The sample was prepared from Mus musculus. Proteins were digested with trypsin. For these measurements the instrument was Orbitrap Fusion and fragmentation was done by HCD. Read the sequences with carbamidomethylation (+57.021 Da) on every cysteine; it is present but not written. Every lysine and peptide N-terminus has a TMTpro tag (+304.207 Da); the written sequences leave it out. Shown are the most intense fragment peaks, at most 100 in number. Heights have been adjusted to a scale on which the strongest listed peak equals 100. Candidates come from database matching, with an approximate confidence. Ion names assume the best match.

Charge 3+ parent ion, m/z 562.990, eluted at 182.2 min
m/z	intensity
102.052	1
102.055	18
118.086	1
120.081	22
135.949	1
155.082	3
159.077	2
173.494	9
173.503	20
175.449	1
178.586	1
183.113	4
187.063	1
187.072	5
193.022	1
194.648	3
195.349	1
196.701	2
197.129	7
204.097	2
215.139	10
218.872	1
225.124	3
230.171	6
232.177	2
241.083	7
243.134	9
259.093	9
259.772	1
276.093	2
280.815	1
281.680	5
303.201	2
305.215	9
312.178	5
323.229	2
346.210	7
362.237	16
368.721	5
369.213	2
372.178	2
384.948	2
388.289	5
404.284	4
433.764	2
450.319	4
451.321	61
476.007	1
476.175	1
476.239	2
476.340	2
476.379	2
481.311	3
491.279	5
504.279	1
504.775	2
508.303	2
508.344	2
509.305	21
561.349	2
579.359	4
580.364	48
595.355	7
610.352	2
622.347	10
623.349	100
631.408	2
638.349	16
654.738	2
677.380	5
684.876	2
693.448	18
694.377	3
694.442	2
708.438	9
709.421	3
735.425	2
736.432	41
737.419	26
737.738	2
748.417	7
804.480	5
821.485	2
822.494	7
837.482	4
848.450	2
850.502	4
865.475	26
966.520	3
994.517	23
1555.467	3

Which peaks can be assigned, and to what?
451.321 → y1 +K
580.364 → y2 +E
693.448 → y3 +L
822.494 → y4 +E
362.237 → b1 +G
509.305 → b2 +F
623.349 → b3 +N
736.432 → b4 +L
865.475 → b5 +E
994.517 → b6 +E
281.680 → y2-H2O^2
804.480 → y4-H2O
848.450 → b5-NH3
481.311 → a2
595.355 → a3
708.438 → a4
837.482 → a5
966.520 → a6
215.139 → internal-LE-CO
225.124 → internal-LE-H2O
241.083 → internal-EE-H2O
243.134 → internal-LE
259.093 → internal-EE
372.178 → internal-LEE
102.055 → immonium E
120.081 → immonium F
305.215 → intact tag

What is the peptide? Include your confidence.
- GFNLEELEK 99%

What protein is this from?
Guanine nucleotide-binding protein-like 3 (Gnl3, Q8CI11), residues 421 to 429.

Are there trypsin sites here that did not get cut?
Missed sites: 0.